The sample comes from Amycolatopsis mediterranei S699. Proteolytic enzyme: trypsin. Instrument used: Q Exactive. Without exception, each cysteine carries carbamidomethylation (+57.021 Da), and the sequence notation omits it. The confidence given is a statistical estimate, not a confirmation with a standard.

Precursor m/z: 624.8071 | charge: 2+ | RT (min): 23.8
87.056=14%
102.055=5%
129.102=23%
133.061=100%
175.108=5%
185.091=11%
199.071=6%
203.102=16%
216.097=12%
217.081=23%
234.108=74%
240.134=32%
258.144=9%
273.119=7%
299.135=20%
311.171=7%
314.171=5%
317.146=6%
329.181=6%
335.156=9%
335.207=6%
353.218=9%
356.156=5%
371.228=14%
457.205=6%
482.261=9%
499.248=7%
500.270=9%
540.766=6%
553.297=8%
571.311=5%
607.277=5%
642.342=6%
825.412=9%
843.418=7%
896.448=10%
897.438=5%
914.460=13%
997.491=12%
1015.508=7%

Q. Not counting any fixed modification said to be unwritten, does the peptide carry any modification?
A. No, none.

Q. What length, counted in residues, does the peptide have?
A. Residues: 13.

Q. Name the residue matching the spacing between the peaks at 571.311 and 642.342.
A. A difference of 71.031 is observed; it matches alanine (A), residue mass 71.037.

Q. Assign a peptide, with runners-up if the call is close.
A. EKLEAAGGSATTN
Est. probability: 0.99

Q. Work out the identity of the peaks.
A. 87.056 (immonium N), 102.055 (a1), 133.061 (y1), 175.108 (int TT-28), 185.091 (int TT-18), 203.102 (int TT), 216.097 (y2-18), 217.081 (y2-17), 234.108 (y2), 240.134 (b2-18), 258.144 (b2), 273.119 (int AGGS), 314.171 (int LEA), 317.146 (y3-18), 335.156 (y3), 353.218 (b3-18), 371.228 (b3), 482.261 (b4-18), 499.248 (b11-18(2+)), 500.270 (b4), 553.297 (b5-18), 571.311 (b5), 642.342 (b6), 825.412 (b9-18), 843.418 (b9), 896.448 (b10-18), 897.438 (b10-17), 914.460 (b10), 997.491 (b11-18), 1015.508 (b11)

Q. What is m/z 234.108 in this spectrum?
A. That peak, m/z 234.108, is y2: the last 2 residues (TN), charge 1+.

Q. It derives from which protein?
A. Large ribosomal subunit protein uL15 (rplO, A0A9R0NRC2), residues 136 to 148.